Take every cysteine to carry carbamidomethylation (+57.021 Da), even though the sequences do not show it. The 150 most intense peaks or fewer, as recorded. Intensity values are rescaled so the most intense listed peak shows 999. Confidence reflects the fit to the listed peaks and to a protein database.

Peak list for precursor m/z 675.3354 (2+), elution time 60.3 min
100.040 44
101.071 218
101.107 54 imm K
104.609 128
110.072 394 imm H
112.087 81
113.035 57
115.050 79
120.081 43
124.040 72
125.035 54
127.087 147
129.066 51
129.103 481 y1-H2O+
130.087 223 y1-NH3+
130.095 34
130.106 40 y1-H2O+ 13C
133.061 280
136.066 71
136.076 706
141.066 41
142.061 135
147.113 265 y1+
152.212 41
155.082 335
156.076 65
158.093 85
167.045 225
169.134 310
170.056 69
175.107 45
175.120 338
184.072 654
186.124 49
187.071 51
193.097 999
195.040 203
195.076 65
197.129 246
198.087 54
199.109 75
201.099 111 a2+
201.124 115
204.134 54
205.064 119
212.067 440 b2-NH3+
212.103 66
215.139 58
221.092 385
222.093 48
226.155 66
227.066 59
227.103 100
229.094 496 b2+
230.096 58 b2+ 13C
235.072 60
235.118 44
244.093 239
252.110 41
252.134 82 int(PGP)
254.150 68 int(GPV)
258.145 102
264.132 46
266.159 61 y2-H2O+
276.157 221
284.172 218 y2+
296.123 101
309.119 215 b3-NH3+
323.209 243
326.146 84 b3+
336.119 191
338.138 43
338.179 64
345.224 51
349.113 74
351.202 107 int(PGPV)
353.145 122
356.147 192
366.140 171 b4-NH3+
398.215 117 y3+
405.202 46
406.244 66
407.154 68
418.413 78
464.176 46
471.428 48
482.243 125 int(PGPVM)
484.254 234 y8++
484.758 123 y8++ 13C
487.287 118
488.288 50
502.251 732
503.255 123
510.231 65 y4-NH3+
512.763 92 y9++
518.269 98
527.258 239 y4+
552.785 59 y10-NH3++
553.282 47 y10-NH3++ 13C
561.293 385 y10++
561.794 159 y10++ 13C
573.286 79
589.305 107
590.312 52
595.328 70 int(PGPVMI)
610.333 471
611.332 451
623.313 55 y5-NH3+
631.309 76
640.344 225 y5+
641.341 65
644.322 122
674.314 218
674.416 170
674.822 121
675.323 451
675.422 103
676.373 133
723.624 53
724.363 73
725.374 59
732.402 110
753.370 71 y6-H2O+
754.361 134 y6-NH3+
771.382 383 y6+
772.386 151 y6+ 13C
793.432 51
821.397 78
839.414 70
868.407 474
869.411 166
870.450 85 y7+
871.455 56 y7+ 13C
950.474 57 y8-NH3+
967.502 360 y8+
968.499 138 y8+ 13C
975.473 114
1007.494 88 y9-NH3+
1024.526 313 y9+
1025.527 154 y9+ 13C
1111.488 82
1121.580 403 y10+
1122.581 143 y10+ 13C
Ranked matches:
* NNPGPVMIENHK (99%)
Molecular formula: C57H92N18O18S
Calculated monoisotopic mass: 1348.6558 Da
Bond coverage: 10 of 11
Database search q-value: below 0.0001
From protein: NADH-quinone oxidoreductase subunit D (nuoD, Q7WCU2)
Residues: 306-317
Protein's organism: Bordetella bronchiseptica
Neutral mass: 1348.656 Da

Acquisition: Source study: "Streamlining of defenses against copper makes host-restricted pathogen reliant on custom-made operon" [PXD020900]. The sample analysed here came from Bordetella bronchiseptica. Recorded for this sample: material: cells; medium: Stainer-Scholte medium. Proteins were cut into peptides with trypsin. Run on Q Exactive.